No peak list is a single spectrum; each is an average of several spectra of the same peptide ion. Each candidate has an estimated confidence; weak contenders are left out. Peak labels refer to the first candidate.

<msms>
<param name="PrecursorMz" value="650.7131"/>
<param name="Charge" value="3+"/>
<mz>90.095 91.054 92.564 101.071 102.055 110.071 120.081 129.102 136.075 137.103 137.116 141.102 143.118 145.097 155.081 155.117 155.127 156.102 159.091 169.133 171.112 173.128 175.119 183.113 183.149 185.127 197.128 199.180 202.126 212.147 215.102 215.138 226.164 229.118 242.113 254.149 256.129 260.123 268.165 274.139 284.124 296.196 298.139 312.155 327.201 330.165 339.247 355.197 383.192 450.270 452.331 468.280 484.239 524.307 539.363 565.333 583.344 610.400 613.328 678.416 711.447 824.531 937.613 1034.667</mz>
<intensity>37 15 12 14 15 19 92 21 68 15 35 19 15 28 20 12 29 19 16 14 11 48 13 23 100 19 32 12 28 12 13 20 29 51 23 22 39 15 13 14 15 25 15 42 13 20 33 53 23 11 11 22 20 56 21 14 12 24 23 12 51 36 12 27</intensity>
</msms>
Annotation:
- y1-H2O+, 137.116
- y1+, 155.127
- y2+, 226.164
- b2+, 229.118
- internal TAS-H2O, 242.113
- internal TAT-H2O, 256.129
- internal TAS, 260.123
- internal TAT, 274.139
- b3-H2O+, 312.155
- b3+, 330.165
- y3+, 339.247
- b4-H2O+, 383.192
- y4+, 452.331
- b5-H2O+, 484.239
- y5+, 539.363
- internal PLITAS, 583.344
- y6+, 610.400
- y7+, 711.447
- y8+, 824.531
- y9+, 937.613
- y10+, 1034.667
ID: DITATVDSIPLITASILAK(+8) [99%]
Modifications: a heavy SILAC label on K19; Calculated mass: 1949.1176 Da; Matched intensity: 34%; Backbone bonds with an ion: 12 of 18; From protein: Thymidine phosphorylase (deoA, P07650); Protein positions: 172-190

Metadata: Species of origin: Escherichia coli. Fragment ions were generated by HCD.